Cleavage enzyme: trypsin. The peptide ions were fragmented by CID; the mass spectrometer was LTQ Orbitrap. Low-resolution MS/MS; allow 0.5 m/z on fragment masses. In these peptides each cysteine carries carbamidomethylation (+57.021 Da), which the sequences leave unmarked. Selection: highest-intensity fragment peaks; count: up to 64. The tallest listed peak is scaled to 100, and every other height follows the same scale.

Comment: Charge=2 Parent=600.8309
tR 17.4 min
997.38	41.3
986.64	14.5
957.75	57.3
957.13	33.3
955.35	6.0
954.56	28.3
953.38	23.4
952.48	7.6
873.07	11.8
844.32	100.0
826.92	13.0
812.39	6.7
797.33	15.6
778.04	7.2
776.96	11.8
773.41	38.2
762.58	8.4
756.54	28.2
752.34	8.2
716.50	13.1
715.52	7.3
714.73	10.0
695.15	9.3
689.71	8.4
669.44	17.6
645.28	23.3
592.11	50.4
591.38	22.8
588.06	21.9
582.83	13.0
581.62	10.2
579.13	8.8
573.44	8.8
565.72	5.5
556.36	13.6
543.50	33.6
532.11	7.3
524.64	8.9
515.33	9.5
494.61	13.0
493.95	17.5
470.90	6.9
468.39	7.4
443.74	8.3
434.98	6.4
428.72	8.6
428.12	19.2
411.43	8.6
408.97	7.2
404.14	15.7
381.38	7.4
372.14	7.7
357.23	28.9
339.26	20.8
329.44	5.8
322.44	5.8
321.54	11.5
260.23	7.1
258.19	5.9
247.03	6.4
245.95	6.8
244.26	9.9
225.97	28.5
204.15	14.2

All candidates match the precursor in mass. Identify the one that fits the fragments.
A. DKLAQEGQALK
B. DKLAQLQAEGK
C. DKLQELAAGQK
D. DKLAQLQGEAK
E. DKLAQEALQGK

Answer: B

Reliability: 99%
Ions assigned: 204.15 y2, 225.97 b2-H2O, 244.26 b2, 339.26 b3-H2O, 357.23 b3, 404.14 y4, 428.12 b4, 532.11 y5, 543.50 y10++, 556.36 b5, 592.11 precursor-H2O++, 645.28 y6, 669.44 b6, 773.41 y7, 797.33 b7, 844.32 y8, 957.75 y9, 997.38 b9